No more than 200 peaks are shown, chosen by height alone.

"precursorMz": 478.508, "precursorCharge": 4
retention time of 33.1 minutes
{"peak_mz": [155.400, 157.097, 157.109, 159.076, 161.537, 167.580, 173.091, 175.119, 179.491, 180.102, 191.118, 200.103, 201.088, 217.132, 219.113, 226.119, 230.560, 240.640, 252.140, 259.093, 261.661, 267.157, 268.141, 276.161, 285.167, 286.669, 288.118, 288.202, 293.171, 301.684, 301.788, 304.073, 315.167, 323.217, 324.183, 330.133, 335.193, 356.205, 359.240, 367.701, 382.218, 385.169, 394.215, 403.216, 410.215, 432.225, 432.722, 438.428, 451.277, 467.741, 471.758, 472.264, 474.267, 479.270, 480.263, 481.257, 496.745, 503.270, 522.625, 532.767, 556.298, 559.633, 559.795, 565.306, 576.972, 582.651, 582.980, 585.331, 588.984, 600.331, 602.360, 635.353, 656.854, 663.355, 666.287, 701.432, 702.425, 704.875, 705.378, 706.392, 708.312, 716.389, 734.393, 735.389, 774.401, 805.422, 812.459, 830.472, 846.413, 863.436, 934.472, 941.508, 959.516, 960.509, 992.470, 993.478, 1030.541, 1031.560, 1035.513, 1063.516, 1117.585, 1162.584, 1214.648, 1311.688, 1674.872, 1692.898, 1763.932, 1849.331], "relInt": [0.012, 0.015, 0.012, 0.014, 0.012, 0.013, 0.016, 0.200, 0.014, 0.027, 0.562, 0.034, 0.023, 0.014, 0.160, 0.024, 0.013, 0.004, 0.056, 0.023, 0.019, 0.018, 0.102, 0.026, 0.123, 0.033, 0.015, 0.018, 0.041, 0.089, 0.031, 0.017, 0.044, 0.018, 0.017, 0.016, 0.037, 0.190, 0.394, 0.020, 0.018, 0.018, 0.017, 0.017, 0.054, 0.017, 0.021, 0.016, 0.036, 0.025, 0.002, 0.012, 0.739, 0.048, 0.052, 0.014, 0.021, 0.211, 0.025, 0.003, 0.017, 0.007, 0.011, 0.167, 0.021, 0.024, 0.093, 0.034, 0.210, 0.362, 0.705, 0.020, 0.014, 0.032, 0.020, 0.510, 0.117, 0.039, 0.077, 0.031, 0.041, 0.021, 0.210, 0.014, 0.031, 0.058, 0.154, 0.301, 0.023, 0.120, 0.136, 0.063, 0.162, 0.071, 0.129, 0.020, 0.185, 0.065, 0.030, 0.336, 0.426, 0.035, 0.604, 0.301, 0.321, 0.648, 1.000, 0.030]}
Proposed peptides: {"FAQRPPPSAEEVKDALR": "near certain"}
Modifications: none | Formula: C84H135N25O26 | Explained intensity: 68% | Taxon: Sordaria macrospora | Measured neutral mass: 1910.003 Da
Fragment annotation: 1763.932 = y16; 474.267 = y4; 602.360 = y5; 1692.898 = y15; 1214.648 = y11; 191.118 = a2; 701.432 = y6; 1117.585 = y10; 359.240 = y3; 830.472 = y7; 1311.688 = y12; 503.270 = b4; 175.119 = y1; 356.205 = internal-AQR; 959.516 = y8; 219.113 = b2; 812.459 = y7-H2O; 285.167 = internal-QR; 301.684 = y5(2+); 941.508 = y8-H2O; 252.140 = b4(2+); 480.263 = y8(2+); 479.270 = internal-QRPP; 315.167 = internal-KDA; 293.171 = y5-NH3(2+); 704.875 = y13(2+); 200.103 = internal-AQ; 585.331 = y5-NH3; 259.093 = internal-EE; 201.088 = internal-AE; 432.722 = b8-NH3(2+); 382.218 = internal-QRP; 288.202 = y2; 385.169 = internal-PSAE; 432.225 = b8-H2O(2+); 173.091 = internal-AE-CO; 288.118 = internal-SAE; 159.076 = internal-SA; 157.109 = y1-H2O

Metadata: Organism: Sordaria macrospora. Sample conditions: strain: R19027 (wild type); genotype: wild type; genome: PRJNA391581; material: mycelium; time: 7 days; medium: BMM liquid medium; method: trypsin digestion, pH 8. Enzyme: trypsin.